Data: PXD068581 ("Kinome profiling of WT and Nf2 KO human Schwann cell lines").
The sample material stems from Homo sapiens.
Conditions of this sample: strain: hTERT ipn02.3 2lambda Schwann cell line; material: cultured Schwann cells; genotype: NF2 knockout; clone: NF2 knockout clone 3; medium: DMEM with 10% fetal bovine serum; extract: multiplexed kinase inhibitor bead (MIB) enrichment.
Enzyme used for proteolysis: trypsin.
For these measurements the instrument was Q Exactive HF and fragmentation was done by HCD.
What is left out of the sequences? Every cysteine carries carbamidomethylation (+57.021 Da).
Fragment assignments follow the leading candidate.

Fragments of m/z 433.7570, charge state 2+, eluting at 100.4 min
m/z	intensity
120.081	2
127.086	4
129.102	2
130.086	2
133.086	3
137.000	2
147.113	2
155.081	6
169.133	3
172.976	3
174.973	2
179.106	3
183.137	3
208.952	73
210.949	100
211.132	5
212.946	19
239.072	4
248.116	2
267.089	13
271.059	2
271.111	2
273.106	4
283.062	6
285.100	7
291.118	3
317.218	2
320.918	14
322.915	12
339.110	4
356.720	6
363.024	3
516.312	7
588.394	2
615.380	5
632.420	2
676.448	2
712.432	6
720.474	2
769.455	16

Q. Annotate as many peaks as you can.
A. 127.086 a2; 129.102 y1-H2O; 130.086 y1-NH3; 147.113 y1; 155.081 b2; 317.218 y3; 356.720 y7^2+; 516.312 y5; 615.380 y6; 712.432 y7; 769.455 y8

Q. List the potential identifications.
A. PGPVAQGLK
Posterior probability: 0.99
Other candidates: none close

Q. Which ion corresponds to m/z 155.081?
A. m/z 155.081 is assigned as b2, that is, the first 2 residues (PG), charge 1+.

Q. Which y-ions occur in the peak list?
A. y1, y3, y5, y6, y7 and y8.